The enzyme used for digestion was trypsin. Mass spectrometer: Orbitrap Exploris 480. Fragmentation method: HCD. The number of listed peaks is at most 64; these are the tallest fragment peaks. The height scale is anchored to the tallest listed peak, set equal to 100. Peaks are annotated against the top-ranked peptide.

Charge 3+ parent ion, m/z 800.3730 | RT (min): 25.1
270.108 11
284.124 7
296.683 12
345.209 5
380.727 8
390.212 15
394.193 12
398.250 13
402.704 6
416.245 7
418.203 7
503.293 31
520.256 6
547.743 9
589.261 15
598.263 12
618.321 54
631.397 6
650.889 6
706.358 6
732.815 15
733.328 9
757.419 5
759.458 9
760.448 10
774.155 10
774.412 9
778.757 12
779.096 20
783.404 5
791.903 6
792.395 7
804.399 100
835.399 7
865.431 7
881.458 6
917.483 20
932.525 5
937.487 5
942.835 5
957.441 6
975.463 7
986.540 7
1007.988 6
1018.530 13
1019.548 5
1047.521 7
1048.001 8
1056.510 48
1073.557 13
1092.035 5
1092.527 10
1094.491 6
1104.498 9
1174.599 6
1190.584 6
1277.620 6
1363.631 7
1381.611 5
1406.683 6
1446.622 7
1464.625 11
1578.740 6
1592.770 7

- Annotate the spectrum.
  390.212 (y3), 503.293 (y4), 618.321 (y5), 804.399 (y6), 402.704 (y6²⁺), 917.483 (y7), 1018.530 (y8), 1190.584 (y10), 1277.620 (y11), 1592.770 (y14), 1007.988 (y18²⁺), 1056.510 (y19²⁺), 1092.035 (y20²⁺), 1381.611 (b14), 394.193 (y6-NH3²⁺), 1048.001 (y19-NH3²⁺), 270.108 (b3-H2O), 975.463 (b10-H2O), 1104.498 (b11-H2O), 1464.625 (b15-H2O), 732.815 (b15-H2O²⁺), 284.124 (internal PGE), 520.256 (internal PGEVH)

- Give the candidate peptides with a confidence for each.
  ESAPGEVHSVESGDTLWDLSQR
P(correct): 0.99

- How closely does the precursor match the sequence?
  The theoretical m/z is 800.3752, which gives an error of -2.7 ppm.